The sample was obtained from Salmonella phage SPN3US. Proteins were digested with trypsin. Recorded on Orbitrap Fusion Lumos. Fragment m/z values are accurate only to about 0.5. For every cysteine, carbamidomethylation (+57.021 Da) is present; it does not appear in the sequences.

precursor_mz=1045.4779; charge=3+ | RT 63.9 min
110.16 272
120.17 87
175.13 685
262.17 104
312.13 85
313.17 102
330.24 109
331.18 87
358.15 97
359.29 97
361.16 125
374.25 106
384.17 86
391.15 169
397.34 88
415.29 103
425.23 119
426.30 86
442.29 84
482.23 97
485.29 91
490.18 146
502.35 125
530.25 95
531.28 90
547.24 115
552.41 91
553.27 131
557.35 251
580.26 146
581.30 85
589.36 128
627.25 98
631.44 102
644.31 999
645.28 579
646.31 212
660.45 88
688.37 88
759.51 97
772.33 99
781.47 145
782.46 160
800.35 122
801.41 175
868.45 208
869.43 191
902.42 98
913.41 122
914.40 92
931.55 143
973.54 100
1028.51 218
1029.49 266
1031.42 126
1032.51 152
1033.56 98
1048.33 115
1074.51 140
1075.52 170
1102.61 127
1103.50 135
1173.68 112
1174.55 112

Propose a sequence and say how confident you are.
GSGAGIHGYLFNNGDLEDSQAYSHPGVSER (99%)

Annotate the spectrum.
y1+ at 175.13, y3+ at 391.15, y4+ at 490.18, y5+ at 547.24, y6+ at 644.31, y8+ at 868.45, y9+ at 1031.42, b5+ at 330.24, b7+ at 580.26, b9+ at 800.35, b10+ at 913.41, b12+ at 1174.55, y5-NH3+ at 530.25, y6-NH3+ at 627.25, b5-H2O+ at 312.13, b6-H2O+ at 425.23, a11+ at 1032.51, y7+ or y14++ at 781.47, y10+ or y20-H2O++ at 1102.61, imm(H) at 110.16, imm(F) at 120.17

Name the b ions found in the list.
b5, b7, b9, b10 and b12.

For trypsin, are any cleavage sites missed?
Missed sites: 0.